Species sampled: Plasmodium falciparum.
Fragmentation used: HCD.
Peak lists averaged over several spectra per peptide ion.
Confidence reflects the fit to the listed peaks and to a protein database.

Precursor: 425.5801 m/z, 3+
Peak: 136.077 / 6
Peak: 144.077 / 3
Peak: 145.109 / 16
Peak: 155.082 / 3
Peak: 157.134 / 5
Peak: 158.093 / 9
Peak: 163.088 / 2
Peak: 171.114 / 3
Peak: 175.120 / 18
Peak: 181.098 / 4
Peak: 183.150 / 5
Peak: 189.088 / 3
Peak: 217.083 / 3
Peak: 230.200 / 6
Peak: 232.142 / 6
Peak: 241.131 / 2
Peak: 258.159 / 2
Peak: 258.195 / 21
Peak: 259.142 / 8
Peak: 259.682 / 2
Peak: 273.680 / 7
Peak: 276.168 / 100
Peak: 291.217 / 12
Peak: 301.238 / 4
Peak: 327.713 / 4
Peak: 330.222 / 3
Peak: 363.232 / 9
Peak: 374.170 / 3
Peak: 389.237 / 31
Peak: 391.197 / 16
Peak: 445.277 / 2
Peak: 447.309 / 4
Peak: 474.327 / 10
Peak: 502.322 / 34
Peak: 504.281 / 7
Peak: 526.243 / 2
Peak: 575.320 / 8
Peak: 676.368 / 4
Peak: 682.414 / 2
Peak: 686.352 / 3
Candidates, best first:
1. [iTRAQ4plex]-IMLPTAIDTR (confidence 99%)
Modified residues: an iTRAQ 4-plex tag on the N-terminus | Share of listed intensity explained: 77% | Cleavages seen: 9 of 9
Fragment ions:
| m/z | ion |
|---|---|
| 145.109 | whole tag |
| 158.093 | y1-NH3 |
| 175.120 | y1 |
| 189.088 | internal DT-CO |
| 217.083 | internal DT |
| 230.200 | a1 |
| 258.159 | y2-H2O |
| 258.195 | b1 |
| 259.142 | y2-NH3 |
| 276.168 | y2 |
| 374.170 | y3-NH3 |
| 389.237 | b2 |
| 391.197 | y3 |
| 474.327 | a3 |
| 502.322 | b3 |
| 504.281 | y4 |
| 575.320 | y5 |
| 676.368 | y6 |
| 682.414 | b5-H2O |